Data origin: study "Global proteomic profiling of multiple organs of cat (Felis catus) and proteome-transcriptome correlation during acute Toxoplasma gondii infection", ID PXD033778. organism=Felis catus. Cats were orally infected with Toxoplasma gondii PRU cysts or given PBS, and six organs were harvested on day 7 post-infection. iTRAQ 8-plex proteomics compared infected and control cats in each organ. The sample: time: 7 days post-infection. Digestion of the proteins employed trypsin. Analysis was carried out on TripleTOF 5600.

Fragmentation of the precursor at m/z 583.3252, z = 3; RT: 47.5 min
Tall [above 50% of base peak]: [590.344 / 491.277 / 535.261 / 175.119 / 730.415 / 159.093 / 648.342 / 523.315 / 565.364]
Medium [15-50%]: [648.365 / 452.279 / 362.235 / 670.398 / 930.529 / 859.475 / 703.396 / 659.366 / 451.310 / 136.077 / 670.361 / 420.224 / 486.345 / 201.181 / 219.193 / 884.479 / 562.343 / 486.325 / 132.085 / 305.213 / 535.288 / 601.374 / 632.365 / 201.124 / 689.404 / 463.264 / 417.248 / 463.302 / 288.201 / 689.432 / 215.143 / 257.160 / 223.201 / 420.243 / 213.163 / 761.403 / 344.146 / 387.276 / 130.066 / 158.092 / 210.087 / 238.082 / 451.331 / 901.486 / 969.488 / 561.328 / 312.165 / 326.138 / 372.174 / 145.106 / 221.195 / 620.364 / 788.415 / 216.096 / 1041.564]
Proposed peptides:
- (itraq8)-GEVVETVEDVIVR, probability 99%
PTMs: an iTRAQ 8-plex tag on the N-terminus | Molecular formula: C69[13C]7H130N19[15N]O26 | Calculated monoisotopic mass: 1746.9670 Da | Precursor mass error: -7.6 ppm | Share of listed intensity explained: 34% | Cleavages seen: 10 of 12 | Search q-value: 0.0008 | Protein's organism: Felis catus | Residues the ladder does not order: T6-V7, I11-V12
Peak labels: {"158.092": "y(1)-NH3", "175.119": "y(1)", "257.160": "y(2)-NH3", "305.213": "whole tag", "326.138": "int. VED-H2O", "344.146": "int. VED", "362.235": "b(1)", "387.276": "y(3)", "486.345": "y(4)", "491.277": "b(2)", "562.343": "a(3)", "590.344": "b(3)", "601.374": "y(5)", "689.404": "b(4)", "730.415": "y(6)", "901.486": "b(6)-H2O", "930.529": "y(8)", "1041.564": "y(9)-H2O"}